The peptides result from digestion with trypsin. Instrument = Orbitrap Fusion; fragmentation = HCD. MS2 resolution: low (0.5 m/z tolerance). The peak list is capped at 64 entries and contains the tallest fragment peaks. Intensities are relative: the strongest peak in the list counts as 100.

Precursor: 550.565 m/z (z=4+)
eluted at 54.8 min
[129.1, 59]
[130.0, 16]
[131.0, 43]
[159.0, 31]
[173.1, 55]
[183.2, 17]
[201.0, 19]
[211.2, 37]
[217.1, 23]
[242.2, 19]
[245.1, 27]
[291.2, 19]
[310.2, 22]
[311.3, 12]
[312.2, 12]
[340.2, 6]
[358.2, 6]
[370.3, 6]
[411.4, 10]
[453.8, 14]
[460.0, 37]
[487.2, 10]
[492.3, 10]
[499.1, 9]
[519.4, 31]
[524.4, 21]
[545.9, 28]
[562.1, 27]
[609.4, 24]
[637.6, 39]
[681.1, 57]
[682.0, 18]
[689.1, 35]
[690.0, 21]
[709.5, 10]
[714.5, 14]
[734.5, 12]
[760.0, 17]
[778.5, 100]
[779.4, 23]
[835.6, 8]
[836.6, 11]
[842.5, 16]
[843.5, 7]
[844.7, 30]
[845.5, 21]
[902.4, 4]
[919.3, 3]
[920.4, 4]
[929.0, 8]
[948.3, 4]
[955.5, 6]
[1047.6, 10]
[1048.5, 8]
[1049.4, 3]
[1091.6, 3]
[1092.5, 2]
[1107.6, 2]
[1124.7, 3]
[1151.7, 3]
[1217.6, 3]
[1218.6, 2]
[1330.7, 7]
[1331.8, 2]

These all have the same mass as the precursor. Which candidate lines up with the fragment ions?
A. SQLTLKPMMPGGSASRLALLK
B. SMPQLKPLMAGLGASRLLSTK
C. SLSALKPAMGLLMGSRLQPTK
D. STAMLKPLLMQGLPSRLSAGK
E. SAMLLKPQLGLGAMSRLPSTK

Result: E, SAMLLKPQLGLGAMSRLPSTK.

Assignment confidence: confident, 99%
Marked peaks: 129.1 is y1-H2O | 131.0 is a2 | 159.0 is b2 | 487.2 is y14^3 | 492.3 is b9^2 | 519.4 is y15^3 | 524.4 is y10^2 | 562.1 is y16^3 | 609.4 is y12^2 | 637.6 is y18^3 | 681.1 is y19^3 | 778.5 is y15^2 | 842.5 is y16^2 | 902.4 is y8-NH3 | 919.3 is y8 | 955.5 is y18^2 | 1047.6 is y10 | 1048.5 is y10 iso1 | 1217.6 is y12 | 1330.7 is y13 | 1331.8 is y13 iso1